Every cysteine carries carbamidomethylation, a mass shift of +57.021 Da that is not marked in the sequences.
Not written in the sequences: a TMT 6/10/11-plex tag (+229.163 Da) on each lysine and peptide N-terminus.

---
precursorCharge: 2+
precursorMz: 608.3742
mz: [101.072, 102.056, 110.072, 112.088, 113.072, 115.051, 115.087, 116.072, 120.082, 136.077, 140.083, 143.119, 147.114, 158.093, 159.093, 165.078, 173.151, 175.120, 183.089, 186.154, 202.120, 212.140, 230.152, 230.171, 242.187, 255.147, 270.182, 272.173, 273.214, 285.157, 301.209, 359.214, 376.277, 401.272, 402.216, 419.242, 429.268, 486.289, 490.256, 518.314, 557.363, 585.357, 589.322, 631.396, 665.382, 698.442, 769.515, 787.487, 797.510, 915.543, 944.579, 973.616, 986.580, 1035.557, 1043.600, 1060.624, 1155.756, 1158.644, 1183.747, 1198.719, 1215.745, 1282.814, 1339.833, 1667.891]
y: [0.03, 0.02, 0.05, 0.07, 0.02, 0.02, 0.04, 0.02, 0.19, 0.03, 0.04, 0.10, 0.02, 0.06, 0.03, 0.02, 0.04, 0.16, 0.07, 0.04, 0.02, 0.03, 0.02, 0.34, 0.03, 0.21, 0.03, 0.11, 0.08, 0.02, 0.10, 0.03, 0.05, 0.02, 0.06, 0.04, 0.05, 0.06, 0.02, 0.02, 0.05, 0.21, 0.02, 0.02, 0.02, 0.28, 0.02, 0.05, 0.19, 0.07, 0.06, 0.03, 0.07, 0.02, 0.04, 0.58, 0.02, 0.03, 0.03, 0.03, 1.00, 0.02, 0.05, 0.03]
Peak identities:
ion	m/z
y1 +R	175.12
y2 +P	272.17
y3 +F	419.24
y4 +V	518.31
y5 +L	631.40
y7 +GV	787.49
y8 +Q	915.54
b1 +A	301.21
b2 +Q	429.27
b3 +G	486.29
b4 +V	585.36
b5 +L	698.44
b6 +V	797.51
b7 +F	944.58
y1-NH3	158.09
y2-NH3	255.15
y3-NH3	402.22
a1	273.21
a2	401.27
a4	557.36
a6	769.52
prec	1215.75
int(GVL)	270.18
int(QGV)	285.16
Q immonium	101.07
R-NH3 immonium	112.09
F immonium	120.08
cleaved tag	230.17
Candidate sequences: {"AQGVLVFPR": 0.99}
Modified residues: only the fixed ones; Chemical formula: C54[13C]4H95N14[15N]O13; Monoisotopic mass: 1214.7338 Da; Intensity explained: 68%; Bonds covered: 8 of 8; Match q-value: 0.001; Taxon: Cupriavidus necator; Precursor neutral mass: 1214.734 Da; Residues the ladder does not order: none

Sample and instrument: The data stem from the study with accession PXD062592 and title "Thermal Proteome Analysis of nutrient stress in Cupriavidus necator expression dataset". organism=Cupriavidus necator H16. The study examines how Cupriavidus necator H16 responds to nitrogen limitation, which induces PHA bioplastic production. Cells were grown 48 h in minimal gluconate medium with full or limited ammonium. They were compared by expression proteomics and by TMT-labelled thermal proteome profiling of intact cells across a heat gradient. Recorded for this sample: strain: H16; material: cells. The protein sample was treated with trypsin for digestion. Acquisition instrument: Q Exactive. The software merged each recognised isotope cluster into one peak at charge 1.